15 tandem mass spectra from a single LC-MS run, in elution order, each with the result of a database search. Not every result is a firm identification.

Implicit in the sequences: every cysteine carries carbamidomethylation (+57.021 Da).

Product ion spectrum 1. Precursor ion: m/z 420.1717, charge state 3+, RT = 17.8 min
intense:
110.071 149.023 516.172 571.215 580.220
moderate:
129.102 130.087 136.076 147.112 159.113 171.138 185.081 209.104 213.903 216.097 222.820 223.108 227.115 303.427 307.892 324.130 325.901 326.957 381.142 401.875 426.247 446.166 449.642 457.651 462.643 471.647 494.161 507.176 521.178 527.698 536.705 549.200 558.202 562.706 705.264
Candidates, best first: {"VSYNTDDAHAK + a calcium ion in place of two protons (+37.947 Da) (site open)": "very likely, 90%"}
Identified fragments: {"110.07": "immonium H", "129.10": "y1-H2O", "130.09": "y1-NH3", "136.08": "immonium Y", "147.11": "y1", "159.11": "a2", "324.13": "internal-DAH", "426.25": "y4", "446.17": "y8-H2O(2+)", "521.18": "b9(2+)", "527.70": "y9-H2O(2+)", "536.71": "y9(2+)", "571.22": "y10-H2O(2+)", "580.22": "y10(2+)"}

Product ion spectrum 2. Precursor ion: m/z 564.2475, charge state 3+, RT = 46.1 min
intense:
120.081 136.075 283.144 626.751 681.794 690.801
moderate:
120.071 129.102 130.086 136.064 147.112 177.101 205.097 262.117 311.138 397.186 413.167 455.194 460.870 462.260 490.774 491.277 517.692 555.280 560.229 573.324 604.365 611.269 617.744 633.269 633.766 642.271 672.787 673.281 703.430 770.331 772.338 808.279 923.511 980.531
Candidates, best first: {"FYPGEEKNDPELSK + a calcium ion in place of two protons (+37.947 Da) (site open)": "toss-up, 40%"}
Identified fragments: {"120.08": "immonium F", "129.10": "y1-H2O", "130.09": "y1-NH3", "136.08": "immonium Y", "147.11": "y1", "283.14": "a2", "311.14": "b2", "413.17": "internal-PGEE", "460.87": "y12(3+)", "573.32": "y5", "633.27": "y11-H2O(2+)", "633.77": "y11-NH3(2+)", "642.27": "y11(2+)", "681.79": "y12-H2O(2+)", "690.80": "y12(2+)", "772.34": "y13(2+)"}

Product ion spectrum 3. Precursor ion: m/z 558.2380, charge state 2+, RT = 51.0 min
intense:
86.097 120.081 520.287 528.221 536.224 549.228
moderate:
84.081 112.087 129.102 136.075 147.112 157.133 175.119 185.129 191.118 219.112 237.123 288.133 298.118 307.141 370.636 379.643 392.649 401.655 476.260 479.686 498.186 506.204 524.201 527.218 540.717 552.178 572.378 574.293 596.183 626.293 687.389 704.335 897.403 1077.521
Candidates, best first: {"LAEEDPTFR + a calcium ion in place of two protons (+37.947 Da) (site open)": "very likely, 90%"}
Identified fragments: {"86.10": "immonium L/I", "112.09": "immonium R-NH3", "120.08": "immonium F", "157.13": "a2", "175.12": "y1", "185.13": "b2", "392.65": "y6-H2O(2+)", "401.66": "y6(2+)", "520.29": "y4", "549.23": "prec-H2O(2+)", "596.18": "b5"}

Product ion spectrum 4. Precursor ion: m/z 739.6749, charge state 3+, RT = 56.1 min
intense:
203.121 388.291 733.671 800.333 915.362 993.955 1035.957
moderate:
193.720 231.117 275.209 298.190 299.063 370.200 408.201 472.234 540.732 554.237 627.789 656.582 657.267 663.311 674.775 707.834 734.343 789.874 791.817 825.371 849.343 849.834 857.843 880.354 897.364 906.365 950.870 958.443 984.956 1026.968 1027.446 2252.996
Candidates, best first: {"MVADHQMLLNHVGDDDLKK and a calcium ion in place of two protons (+37.947 Da), position not fixed by the fragments": "toss-up, 40%"}
Identified fragments: {"203.12": "a2", "231.12": "b2", "275.21": "y2", "388.29": "y3", "408.20": "internal-NHVG", "554.24": "b5", "733.67": "prec-H2O(3+)", "791.82": "b14-NH3(2+)", "800.33": "b14(2+)", "849.34": "b15-NH3(2+)", "857.84": "b15(2+)", "906.37": "b16-H2O(2+)", "915.36": "b16(2+)", "958.44": "y16(2+)", "984.96": "y17-H2O(2+)", "993.96": "y17(2+)", "1026.97": "b18-H2O(2+)", "1027.45": "b18-NH3(2+)", "1035.96": "b18(2+)"}

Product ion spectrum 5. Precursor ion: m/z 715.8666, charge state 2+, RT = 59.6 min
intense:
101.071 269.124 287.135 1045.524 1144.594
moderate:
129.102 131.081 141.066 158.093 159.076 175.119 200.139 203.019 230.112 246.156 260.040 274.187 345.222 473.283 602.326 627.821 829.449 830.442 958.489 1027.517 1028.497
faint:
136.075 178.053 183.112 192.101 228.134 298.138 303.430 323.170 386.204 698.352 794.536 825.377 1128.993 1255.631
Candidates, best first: {"GTQVSENLQ[Deamidated]QAVR": "very likely, 95%"}
Precursor mass error: +1.8 ppm | Stretches of unproven order: G1-T2, N7-L8
Identified fragments: {"101.07": "immonium Q", "131.08": "a2", "141.07": "b2-H2O", "158.09": "y1-NH3", "159.08": "b2", "175.12": "y1", "200.14": "internal-QV-CO", "228.13": "internal-QV", "230.11": "internal-TQ", "269.12": "b3-H2O", "274.19": "y2", "287.14": "b3", "345.22": "y3", "386.20": "b4", "473.28": "y4", "602.33": "y5", "627.82": "y11-H2O(2+)", "829.45": "y7", "958.49": "y8", "1027.52": "y9-H2O", "1028.50": "y9-NH3", "1045.52": "y9", "1144.59": "y10", "1255.63": "y11-NH3"}

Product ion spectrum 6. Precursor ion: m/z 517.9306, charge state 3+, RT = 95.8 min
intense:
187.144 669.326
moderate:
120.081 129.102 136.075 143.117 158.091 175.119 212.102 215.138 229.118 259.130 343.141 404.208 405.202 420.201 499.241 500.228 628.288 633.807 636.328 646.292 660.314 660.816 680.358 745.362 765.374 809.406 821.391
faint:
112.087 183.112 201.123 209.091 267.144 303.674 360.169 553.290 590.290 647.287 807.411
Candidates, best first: {"TIASALVEVEPGGMR plus a sodium ion in place of a proton (+21.982 Da), site not determined": "very likely, 90%"}
Identified fragments: {"112.09": "immonium R-NH3", "158.09": "y1-NH3", "175.12": "y1", "187.14": "a2", "201.12": "internal-VE-CO", "212.10": "internal-PGG", "215.14": "b2", "229.12": "internal-VE", "259.13": "y5(2+)", "343.14": "internal-PGGM", "420.20": "y4", "500.23": "y5-NH3", "590.29": "y11(2+)", "628.29": "y6-H2O", "633.81": "y12(2+)", "646.29": "y6", "660.31": "y13-H2O(2+)", "660.82": "y13-NH3(2+)", "669.33": "y13(2+)", "745.36": "y7"}

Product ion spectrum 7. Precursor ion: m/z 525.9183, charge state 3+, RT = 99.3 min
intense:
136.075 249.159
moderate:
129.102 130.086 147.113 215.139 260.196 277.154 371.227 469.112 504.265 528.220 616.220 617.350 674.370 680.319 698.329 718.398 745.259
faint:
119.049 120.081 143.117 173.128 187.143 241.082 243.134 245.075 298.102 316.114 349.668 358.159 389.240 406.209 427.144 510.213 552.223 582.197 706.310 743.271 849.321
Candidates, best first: {"YLEGEEITIDELK with an aluminium ion in place of three protons (+23.958 Da); the site is not settled": "very likely, 90%"}
Identified fragments: {"129.10": "y1-H2O", "130.09": "y1-NH3", "136.08": "immonium Y", "147.11": "y1", "187.14": "internal-IT-CO", "215.14": "internal-IT", "243.13": "internal-EI", "245.08": "internal-DE", "249.16": "a2", "260.20": "y2", "277.15": "b2", "298.10": "internal-GEE-H2O", "316.11": "internal-GEE", "358.16": "internal-IDE", "371.23": "y3-H2O", "389.24": "y3", "469.11": "internal-E[Cation:Al]GEE", "504.27": "y4", "616.22": "b5", "617.35": "y5", "698.33": "y12-NH3(2+)", "718.40": "y6", "745.26": "b6"}

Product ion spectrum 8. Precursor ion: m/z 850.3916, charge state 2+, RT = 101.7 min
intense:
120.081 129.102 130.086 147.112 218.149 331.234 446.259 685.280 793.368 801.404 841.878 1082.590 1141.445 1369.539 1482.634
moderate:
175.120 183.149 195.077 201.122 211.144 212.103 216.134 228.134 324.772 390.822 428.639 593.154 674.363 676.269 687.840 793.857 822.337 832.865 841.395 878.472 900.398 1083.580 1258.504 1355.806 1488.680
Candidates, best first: {"NPSSGDIEGFDIDIAK with a sodium ion in place of a proton (+21.982 Da) (unlocalised)": "very likely, 90%"}
Identified fragments: {"120.08": "immonium F", "129.10": "y1-H2O", "130.09": "y1-NH3", "147.11": "y1", "195.08": "b2-NH3", "201.12": "y2-NH3", "212.10": "b2", "218.15": "y2", "331.23": "y3", "446.26": "y4", "674.36": "y6", "793.37": "y15(2+)", "841.40": "prec-H2O(2+)", "841.88": "prec-NH3(2+)", "878.47": "y8", "1141.45": "b11", "1369.54": "b13", "1482.63": "b14", "1488.68": "y14"}

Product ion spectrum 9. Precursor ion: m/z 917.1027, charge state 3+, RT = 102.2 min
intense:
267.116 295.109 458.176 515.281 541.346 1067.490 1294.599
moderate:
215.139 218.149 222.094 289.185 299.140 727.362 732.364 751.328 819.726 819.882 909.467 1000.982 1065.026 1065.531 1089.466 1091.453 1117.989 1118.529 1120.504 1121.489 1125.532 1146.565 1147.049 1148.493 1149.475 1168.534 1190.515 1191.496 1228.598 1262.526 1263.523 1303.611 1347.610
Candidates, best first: {"MYYYKEELINVITPDQPDPEAAK and a sodium ion in place of a proton (+21.982 Da), position not fixed by the fragments": "very likely, 90%"}
Identified fragments: {"215.14": "internal-IT", "218.15": "y2", "267.12": "a2", "289.19": "y3", "295.11": "b2", "458.18": "b3", "515.28": "y5", "727.36": "y7", "1000.98": "y18(2+)", "1065.03": "y19(2+)", "1065.53": "y19(2+) isotope", "1089.47": "y10", "1117.99": "b18(2+)", "1120.50": "b8", "1146.57": "y20(2+)", "1190.52": "y11", "1303.61": "y12", "1347.61": "b10"}

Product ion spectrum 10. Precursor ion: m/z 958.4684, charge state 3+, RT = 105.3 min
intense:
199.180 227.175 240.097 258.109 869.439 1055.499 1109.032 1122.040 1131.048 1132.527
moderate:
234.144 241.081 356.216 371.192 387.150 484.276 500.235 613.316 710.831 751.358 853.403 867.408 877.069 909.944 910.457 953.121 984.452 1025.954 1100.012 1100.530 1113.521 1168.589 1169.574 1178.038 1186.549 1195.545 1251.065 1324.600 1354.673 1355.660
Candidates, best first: {"LLEQEPITTDGGKVWIADSSNFTVSK plus a calcium ion in place of two protons (+37.947 Da), site not determined": "toss-up, 40%"}
Identified fragments: {"199.18": "a2", "227.18": "b2", "234.14": "y2", "240.10": "internal-EQ-H2O", "258.11": "internal-EQ", "356.22": "b3", "371.19": "internal-LEQ", "387.15": "internal-EQE", "484.28": "b4", "500.24": "internal-LEQE", "613.32": "b5", "710.83": "b13(2+)", "751.36": "b14-H2O(2+)", "853.40": "b15(2+)", "869.44": "y8", "909.94": "b16(2+)", "984.45": "y9", "1025.95": "y19(2+)", "1055.50": "y10", "1122.04": "y21-H2O(2+)", "1131.05": "y21(2+)", "1168.59": "y11", "1186.55": "y22-H2O(2+)", "1195.55": "y22(2+)", "1251.07": "y23-NH3(2+)", "1354.67": "y12"}

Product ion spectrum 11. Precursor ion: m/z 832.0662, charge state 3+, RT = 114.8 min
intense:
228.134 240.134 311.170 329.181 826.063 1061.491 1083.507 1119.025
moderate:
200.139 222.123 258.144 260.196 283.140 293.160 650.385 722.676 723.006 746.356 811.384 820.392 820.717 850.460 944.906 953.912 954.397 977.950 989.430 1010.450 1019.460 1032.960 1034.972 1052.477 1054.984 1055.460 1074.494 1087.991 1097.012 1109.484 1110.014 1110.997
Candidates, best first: {"EKAPNATVLEFENYAEAFTALK with a calcium ion in place of two protons (+37.947 Da); the site is not settled": "toss-up, 40%"}
Identified fragments: {"200.14": "internal-KA", "240.13": "b2-H2O", "258.14": "b2", "260.20": "y2", "283.14": "internal-APN", "311.17": "b3-H2O", "329.18": "b3", "650.39": "y6", "722.68": "y19(3+)", "723.01": "y19(3+) isotope", "746.36": "y20(3+)", "826.06": "prec-H2O(3+)", "850.46": "y8", "977.95": "y17(2+)", "1034.97": "y18(2+)", "1074.49": "b10-NH3", "1083.51": "y19(2+)", "1109.48": "b20-NH3(2+)", "1110.01": "y20-H2O(2+)", "1119.03": "y20(2+)"}

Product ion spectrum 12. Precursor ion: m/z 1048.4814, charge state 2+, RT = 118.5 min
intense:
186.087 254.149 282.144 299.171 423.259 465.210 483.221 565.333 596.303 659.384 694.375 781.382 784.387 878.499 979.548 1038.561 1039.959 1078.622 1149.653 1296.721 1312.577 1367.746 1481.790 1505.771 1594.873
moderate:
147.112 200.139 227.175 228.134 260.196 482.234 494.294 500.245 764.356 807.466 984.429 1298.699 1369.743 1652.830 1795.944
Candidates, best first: no reliable match

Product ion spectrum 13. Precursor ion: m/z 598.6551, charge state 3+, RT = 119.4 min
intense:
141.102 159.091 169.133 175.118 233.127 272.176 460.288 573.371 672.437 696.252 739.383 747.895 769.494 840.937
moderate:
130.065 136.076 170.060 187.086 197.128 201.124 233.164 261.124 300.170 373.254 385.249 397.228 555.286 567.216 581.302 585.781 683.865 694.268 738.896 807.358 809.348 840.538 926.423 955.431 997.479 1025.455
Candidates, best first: {"IWQDEIFAPVLSVVR plus a sodium ion in place of a proton (+21.982 Da), site not determined": "very likely, 90%"}
Identified fragments: {"159.09": "immonium W", "169.13": "internal-PV-CO", "175.12": "y1", "197.13": "internal-PV", "201.12": "internal-LS", "272.18": "a2", "300.17": "b2", "373.25": "y3", "385.25": "y7(2+)", "460.29": "y4", "573.37": "y5", "672.44": "y6", "683.87": "y12(2+)", "694.27": "b5", "738.90": "y13-H2O(2+)", "739.38": "y13-NH3(2+)", "747.90": "y13(2+)", "769.49": "y7", "807.36": "b6", "840.54": "y8", "840.94": "y14(2+)", "997.48": "a8", "1025.46": "b8"}

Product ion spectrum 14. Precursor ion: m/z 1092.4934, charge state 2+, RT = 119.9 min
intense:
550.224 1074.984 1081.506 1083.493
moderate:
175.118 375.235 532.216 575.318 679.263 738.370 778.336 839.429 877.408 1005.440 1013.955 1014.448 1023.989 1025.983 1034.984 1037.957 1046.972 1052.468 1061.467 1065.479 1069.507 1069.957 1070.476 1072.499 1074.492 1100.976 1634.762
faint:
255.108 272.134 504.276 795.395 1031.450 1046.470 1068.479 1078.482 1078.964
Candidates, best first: no confident match

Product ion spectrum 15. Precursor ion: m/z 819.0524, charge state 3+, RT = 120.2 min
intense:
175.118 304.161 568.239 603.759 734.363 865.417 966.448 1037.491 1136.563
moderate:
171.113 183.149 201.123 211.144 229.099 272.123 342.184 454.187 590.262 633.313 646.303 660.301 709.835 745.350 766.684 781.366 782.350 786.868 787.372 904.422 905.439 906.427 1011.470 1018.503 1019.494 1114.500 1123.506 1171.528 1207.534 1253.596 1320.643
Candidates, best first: {"IPMLQNGDIDAIVATMTITDER + a calcium ion in place of two protons (+37.947 Da) (site open)": "very likely, 90%"}
Identified fragments: {"171.11": "internal-VA", "175.12": "y1", "183.15": "a2", "211.14": "b2", "229.10": "internal-PM", "304.16": "y2", "342.18": "b3", "633.31": "y5", "709.84": "y13-NH3(2+)", "734.36": "y6", "865.42": "y7", "966.45": "y8", "1019.49": "y9-H2O", "1037.49": "y9", "1114.50": "y20-NH3(2+)", "1136.56": "y10", "1171.53": "y21(2+)"}

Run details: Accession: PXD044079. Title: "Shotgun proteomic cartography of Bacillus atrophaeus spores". Organism: Bacillus atrophaeus ATCC 9372. Spore proteins briefly migrated on SDS-PAGE, excised as a single band, trypsin digested, and analysed by LC-MS/MS on a Q Exactive HF. The sample: strain: ATCC 9372; material: spores; extract: SDS-PAGE single band, trypsin digest. Digestion was done with trypsin. MS/MS acquired on Q Exactive HF.